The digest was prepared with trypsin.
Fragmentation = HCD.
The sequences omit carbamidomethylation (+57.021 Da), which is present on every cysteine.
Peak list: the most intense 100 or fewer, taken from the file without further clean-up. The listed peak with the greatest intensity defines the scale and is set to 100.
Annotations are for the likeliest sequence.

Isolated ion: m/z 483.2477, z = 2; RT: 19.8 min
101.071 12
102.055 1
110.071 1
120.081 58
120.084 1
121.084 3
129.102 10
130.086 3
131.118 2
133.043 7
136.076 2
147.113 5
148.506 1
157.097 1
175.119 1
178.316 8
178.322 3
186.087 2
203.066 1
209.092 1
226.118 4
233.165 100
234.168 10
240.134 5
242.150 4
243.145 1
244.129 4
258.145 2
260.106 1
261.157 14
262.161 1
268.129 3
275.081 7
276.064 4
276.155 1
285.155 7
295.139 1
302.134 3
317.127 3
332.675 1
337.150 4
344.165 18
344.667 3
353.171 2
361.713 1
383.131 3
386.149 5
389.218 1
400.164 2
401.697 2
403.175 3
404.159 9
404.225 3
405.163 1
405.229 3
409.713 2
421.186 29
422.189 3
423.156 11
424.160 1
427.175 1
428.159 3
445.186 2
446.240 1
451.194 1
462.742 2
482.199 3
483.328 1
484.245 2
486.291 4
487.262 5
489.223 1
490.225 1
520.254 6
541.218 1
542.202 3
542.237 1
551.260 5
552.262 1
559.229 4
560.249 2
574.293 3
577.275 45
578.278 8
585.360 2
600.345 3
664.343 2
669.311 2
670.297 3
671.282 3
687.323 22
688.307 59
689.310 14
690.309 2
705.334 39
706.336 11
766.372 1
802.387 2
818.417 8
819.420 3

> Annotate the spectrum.
imm(Q) 101.07, imm(F) 120.08, imm(F) 13C 121.08, y1-H2O 129.10, y1-NH3 130.09, imm(C(cam)) 133.04, y1 147.11, int GV 157.10, int QG 186.09, a2 233.17, a2 13C 234.17, int IQ 242.15, y2-H2O 243.15, y2-NH3 244.13, int VC 260.11, b2 261.16, b2 13C 262.16, int CN 275.08, int QGV 285.16, int GVC 317.13, y6(2+) 353.17, b3 389.22, y3-H2O 403.18, y3-NH3 404.16, y3-NH3 13C 405.16, y7(2+) 409.71, y3 421.19, y3 13C 422.19, int QGVC 445.19, b4 446.24, y4 520.25, y5-NH3 560.25, y5 577.28, y5 13C 578.28, b6-H2O 687.32, b6-NH3 688.31, b6-NH3 13C 689.31, b6-NH3 13C2 690.31, b6 705.33, b6 13C 706.34, y7 818.42, y7 13C 819.42

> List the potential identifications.
- FIQGVCNK: 0.99

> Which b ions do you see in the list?
b2, b3, b4 and b6.

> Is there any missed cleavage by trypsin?
No.